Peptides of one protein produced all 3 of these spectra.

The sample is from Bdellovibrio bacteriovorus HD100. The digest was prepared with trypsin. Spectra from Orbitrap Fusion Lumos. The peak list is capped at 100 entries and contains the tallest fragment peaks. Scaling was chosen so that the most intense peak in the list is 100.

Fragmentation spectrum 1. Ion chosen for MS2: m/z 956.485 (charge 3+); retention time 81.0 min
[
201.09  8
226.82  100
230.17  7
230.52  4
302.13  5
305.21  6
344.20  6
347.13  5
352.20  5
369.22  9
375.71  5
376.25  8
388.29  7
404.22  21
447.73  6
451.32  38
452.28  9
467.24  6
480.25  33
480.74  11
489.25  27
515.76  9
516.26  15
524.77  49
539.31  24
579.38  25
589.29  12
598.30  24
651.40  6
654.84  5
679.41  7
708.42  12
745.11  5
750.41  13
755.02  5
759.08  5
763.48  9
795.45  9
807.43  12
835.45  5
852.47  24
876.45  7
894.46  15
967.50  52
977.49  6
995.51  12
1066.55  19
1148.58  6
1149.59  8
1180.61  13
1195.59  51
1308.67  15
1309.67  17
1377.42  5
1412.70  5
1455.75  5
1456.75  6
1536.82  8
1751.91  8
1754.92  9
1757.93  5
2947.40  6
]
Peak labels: 201.09 = internal AE; 302.13 = internal TAE; 305.21 = intact tag; 347.13 = internal TMN; 451.32 = y1; 452.28 = b1; 539.31 = b2; 579.38 = y2; 708.42 = y3; 750.41 = b4; 795.45 = y4; 807.43 = b5; 835.45 = y5-NH3; 852.47 = y5; 876.45 = b6-H2O; 894.46 = b6; 967.50 = y6; 977.49 = b7-H2O; 995.51 = b7; 1066.55 = b8; 1180.61 = y8; 1195.59 = b9; 1308.67 = b10; 1309.67 = b10 13C; 1412.70 = y10; 1455.75 = b11; 1456.75 = b11 13C
Likeliest peptide: (tmtpro)-FSPNGSTAEIFTMNVDGSEQK(tmtpro)
How sure: near certain
Other candidates: nothing close

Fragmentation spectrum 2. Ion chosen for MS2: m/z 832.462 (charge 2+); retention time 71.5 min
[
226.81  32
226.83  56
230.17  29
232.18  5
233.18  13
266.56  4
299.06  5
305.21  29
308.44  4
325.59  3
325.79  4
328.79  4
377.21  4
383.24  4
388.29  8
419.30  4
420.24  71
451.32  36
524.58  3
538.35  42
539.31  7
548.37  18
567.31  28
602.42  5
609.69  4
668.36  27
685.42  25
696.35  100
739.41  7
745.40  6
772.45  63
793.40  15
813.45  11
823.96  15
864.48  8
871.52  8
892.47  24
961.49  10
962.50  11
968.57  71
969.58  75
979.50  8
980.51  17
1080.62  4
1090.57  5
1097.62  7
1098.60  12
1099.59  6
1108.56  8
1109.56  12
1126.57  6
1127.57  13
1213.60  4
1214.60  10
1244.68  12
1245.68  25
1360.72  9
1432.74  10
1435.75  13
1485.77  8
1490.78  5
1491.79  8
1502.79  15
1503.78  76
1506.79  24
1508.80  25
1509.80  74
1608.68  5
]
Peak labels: 305.21 = intact tag; 420.24 = b1; 451.32 = y1; 538.35 = y2; 539.31 = a2; 567.31 = b2; 668.36 = a3; 685.42 = y3; 696.35 = b3; 772.45 = y4; 793.40 = b4; 823.96 = parent-NH3^2+; 864.48 = a5; 871.52 = y5; 892.47 = b5; 961.49 = b6-H2O; 962.50 = b6-H2O 13C; 968.57 = y6; 969.58 = y6 13C; 979.50 = b6; 1097.62 = y7; 1108.56 = b7-H2O; 1126.57 = b7; 1213.60 = b8; 1244.68 = y8
Likeliest peptide: (tmtpro)-DFEPVSFSK(tmtpro)
How sure: near certain
Other candidates: nothing close

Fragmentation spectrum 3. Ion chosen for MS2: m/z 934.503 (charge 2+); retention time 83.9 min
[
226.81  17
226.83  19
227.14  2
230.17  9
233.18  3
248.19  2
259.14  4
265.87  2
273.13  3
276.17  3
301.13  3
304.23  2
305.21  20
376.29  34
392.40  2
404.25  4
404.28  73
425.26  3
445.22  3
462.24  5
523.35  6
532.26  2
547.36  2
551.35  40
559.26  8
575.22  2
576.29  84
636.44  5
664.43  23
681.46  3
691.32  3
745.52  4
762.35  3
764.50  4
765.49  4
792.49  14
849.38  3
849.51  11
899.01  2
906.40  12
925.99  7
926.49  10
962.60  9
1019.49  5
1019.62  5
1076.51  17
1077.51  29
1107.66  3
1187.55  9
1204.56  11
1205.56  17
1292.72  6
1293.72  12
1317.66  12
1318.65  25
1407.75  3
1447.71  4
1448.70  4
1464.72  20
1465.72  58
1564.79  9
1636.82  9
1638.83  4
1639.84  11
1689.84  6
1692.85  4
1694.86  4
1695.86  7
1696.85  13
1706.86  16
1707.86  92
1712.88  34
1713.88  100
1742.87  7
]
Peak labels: 259.14 = y2-NH3; 273.13 = internal NW-CO; 276.17 = y2; 301.13 = internal NW; 305.21 = intact tag; 376.29 = a1; 404.28 = b1; 445.22 = y3-NH3; 462.24 = y3; 523.35 = a2; 551.35 = b2; 559.26 = y4-NH3; 576.29 = y4; 636.44 = a3; 664.43 = b3; 691.32 = y5; 762.35 = y6; 764.50 = a4; 792.49 = b4; 849.38 = y7; 849.51 = b5; 906.40 = y8; 925.99 = parent-NH3^2+; 926.49 = parent-NH3^2+ 13C; 962.60 = b6; 1019.49 = y9; 1019.62 = b7; 1076.51 = y10; 1187.55 = y11-NH3; 1204.56 = y11; 1292.72 = b10; 1317.66 = y12; 1464.72 = y13
Likeliest peptide: (tmtpro)-VFLQGLGSADNWTR
How sure: near certain
Other candidates: nothing close

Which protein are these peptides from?
Component of the Tol biopolymer transport system (Bd2053, Q6MLF8).

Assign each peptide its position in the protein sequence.
FSPNGSTAEIFTMNVDGSEQK (263-283), DFEPVSFSK (479-487), VFLQGLGSADNWTR (773-786).

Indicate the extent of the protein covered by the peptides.
44 out of 974 residues (5%).